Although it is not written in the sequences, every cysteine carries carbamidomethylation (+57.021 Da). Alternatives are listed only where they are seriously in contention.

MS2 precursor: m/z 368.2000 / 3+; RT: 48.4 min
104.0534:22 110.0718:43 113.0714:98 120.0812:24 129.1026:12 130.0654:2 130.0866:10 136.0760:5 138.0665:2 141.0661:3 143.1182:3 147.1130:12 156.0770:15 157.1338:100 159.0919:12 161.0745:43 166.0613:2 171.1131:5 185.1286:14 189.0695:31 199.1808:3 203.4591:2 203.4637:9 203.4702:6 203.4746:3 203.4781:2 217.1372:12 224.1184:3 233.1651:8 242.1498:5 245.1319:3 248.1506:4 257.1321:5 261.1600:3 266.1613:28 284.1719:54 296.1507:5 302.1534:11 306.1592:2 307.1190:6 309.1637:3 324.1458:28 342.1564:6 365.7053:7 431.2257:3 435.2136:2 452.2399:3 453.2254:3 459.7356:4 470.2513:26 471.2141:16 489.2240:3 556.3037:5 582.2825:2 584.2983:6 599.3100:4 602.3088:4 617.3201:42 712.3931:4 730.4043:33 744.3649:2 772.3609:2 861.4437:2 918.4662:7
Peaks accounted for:
ion	m/z
y1 +K	147.1130
y2 +H	284.1719
y3 +W	470.2513
y4 +F	617.3201
y4^2	309.1637
y5 +L	730.4043
y5^2	365.7053
y6 +M	861.4437
y6^2	431.2257
y7 +G	918.4662
y7^2	459.7356
b2 +AL	185.1286
b3 +G	242.1498
y1-H2O	129.1026
y1-NH3	130.0866
y2-H2O	266.1613
y3-H2O	452.2399
y3-NH3	453.2254
y4-H2O	599.3100
a2	157.1338
int LG-CO	143.1182
int GM-CO	161.0745
int LG	171.1131
int GM	189.0695
int ML-CO	217.1372
int LF-CO	233.1651
int ML	245.1319
int LF	261.1600
int WH-CO	296.1507
int LGM	302.1534
int WH	324.1458
int FWH	471.2141
int LFWH	584.2983
imm M	104.0534
imm H	110.0718
imm F	120.0812
imm W	159.0919
Candidate: ALGMLFWHK, probability 99%
Modifications: none
Elemental formula: C54H79N13O10S
Calculated mass: 1101.5794 Da
Precursor mass error: -1.1 ppm
Bonds covered: 7 of 8
Neutral mass: 1101.578 Da
Stretches of unproven order: A1-L2

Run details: Sample source (organism): Homo sapiens. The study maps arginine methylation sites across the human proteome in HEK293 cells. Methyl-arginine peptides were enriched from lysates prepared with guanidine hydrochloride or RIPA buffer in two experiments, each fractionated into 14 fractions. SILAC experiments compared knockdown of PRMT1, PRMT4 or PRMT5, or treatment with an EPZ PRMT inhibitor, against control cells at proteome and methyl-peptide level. MS/MS fragmentation: HCD.